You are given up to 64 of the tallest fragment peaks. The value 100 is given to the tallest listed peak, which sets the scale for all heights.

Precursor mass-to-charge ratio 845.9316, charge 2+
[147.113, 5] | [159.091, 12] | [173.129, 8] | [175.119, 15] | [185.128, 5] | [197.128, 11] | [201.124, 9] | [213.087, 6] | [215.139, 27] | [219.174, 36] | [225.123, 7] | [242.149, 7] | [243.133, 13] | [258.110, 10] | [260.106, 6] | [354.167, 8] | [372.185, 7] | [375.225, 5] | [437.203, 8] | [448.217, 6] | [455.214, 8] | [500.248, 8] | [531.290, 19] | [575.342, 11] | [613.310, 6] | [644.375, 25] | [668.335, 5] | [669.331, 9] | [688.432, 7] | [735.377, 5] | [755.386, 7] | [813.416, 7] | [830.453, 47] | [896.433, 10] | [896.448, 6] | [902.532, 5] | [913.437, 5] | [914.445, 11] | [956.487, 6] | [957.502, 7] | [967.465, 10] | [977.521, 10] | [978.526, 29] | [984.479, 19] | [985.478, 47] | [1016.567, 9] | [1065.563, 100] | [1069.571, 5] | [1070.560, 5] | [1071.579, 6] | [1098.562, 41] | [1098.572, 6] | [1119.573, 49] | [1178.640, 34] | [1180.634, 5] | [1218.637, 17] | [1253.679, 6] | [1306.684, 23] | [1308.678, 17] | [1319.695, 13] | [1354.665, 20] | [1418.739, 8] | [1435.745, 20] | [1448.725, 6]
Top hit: ELETVCNDVLSLLDK
Confidence: 99%
Lower-ranked matches: none
Share of listed intensity explained: 20% | Bond coverage: 10 of 14 | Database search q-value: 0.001
Peak assignments:
  1119.573 y(10)
  215.139 a(2)
  1218.637 y(11)
  1319.695 y(12)
  243.133 b(2)
  575.342 y(5)
  1016.567 y(9)
  354.167 b(3)-H2O
  455.214 b(4)-H2O
  225.123 b(2)-H2O
  688.432 y(6)
  1448.725 y(13)
  902.532 y(8)
  375.225 y(3)
  147.113 y(1)

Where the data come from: Taxon: Homo sapiens. The study compares the glomerular proteome of two forms of C3 glomerulopathy, dense deposit disease and C3 glomerulonephritis, to explain why deposits appear dense only in dense deposit disease. Glomeruli were laser-microdissected from kidney biopsies of patient cases and controls and analysed by label-free LC-MS/MS. The sample: material: laser-microdissected glomeruli (FFPE kidney biopsy); clinical group: dense deposit disease. The digesting enzyme was trypsin.